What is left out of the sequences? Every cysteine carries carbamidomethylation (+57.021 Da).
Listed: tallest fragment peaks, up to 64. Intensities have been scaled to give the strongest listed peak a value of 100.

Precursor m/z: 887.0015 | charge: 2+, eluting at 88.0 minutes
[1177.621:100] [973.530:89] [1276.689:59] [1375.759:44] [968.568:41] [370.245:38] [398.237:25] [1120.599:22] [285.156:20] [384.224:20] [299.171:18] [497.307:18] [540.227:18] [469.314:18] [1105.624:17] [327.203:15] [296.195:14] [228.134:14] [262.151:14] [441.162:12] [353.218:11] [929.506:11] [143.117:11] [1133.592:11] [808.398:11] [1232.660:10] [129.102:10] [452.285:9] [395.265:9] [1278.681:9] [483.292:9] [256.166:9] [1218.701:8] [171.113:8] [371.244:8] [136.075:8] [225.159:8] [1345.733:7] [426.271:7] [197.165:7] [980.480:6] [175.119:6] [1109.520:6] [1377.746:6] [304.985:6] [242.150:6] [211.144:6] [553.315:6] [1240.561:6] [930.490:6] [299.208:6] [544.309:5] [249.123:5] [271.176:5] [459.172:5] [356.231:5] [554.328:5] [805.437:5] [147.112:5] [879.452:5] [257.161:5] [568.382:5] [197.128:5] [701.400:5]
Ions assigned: 175.119: y1 +R | 262.151: y2 +S | 805.437: y7 | 973.530: y9 +PA | 1120.599: y10 +F | 1177.621: y11 +G | 1276.689: y12 +V | 1375.759: y13 +V | 171.113: b2 +GI | 242.150: b3 +A | 299.171: b4 +G | 398.237: b5 +V | 497.307: b6 +V | 143.117: a2 | 271.176: a4 | 370.245: a5 | 469.314: a6 | 228.134: int AGV | 256.166: int GVV | 327.203: int AGVV
Peptide: GIAGVVVGFPATSILESR (0.99)
Intensity explained: 56%
Bond coverage: 11 of 17
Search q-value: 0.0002
Neutral mass: 1771.988 Da
Stretches of unproven order: G1-I2, P10-A11, T12-E16

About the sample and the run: Enzymatic digestion was performed using trypsin. Instrument: Q Exactive HF-X, HCD.